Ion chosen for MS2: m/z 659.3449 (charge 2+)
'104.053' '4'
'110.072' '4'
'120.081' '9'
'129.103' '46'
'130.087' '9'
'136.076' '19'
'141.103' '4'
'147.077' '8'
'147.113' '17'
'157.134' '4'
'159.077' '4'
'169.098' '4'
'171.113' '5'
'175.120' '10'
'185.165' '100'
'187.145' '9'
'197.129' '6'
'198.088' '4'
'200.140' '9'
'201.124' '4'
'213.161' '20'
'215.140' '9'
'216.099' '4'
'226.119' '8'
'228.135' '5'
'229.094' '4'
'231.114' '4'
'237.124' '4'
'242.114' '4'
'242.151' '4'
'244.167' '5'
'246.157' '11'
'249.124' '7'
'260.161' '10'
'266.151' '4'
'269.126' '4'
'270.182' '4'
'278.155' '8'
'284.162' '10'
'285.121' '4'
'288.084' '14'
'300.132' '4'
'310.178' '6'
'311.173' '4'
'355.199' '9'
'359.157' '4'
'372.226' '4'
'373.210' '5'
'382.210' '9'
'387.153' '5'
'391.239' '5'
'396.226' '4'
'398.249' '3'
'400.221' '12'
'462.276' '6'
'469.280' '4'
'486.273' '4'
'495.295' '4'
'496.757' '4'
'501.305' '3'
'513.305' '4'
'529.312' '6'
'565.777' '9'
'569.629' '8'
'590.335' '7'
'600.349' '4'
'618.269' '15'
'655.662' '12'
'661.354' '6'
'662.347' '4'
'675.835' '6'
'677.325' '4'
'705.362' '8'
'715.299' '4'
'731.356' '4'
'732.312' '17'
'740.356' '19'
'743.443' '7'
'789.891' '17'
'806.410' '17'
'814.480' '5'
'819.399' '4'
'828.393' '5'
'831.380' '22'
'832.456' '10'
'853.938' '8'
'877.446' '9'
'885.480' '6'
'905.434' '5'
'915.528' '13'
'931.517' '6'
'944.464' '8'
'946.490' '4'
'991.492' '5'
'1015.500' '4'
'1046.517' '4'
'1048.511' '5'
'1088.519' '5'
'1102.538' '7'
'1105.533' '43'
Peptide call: VIGGNATDQALMK (confidence 99%)
Modifications: none | Elemental formula: C55H96N16O19S | Theoretical neutral mass: 1316.6758 Da | Error: -0.4 ppm | Measured neutral mass: 1316.675 Da
Identified fragments:
- 185.165: a2
- 129.103: y1-H2O
- 1105.533: y11
- 213.161: b2
- 147.113: y1
- 806.410: y7
- 877.446: y8
- 130.087: y1-NH3
- 278.155: y2
- 705.362: y6
- 590.335: y5
- 462.276: y4
- 228.135: internal-IGG
- 1048.511: y10
- 391.239: y3
- 991.492: y9
- 270.182: b3
- 229.094: internal-GGN
- 104.053: imm. M
- 300.132: internal-GGNA
Likely interfering peptide: DGDVVGLAQTGTGK, 2+, precursor 659.34. Ions: b3 288.084, b4 387.153, y7 662.347, y9 832.456

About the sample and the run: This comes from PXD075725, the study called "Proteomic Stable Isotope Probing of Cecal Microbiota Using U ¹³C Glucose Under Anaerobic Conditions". Experimental condition: organism: mouse cecal microbiota; treatment: 100% U-13C glucose labelling; medium: deoxygenated M9 medium with 0.3 g/L sodium thioglycolate; setting: anaerobic incubation. Protein cleavage by trypsin. MS instrument: Orbitrap Fusion Lumos | fragmentation: HCD.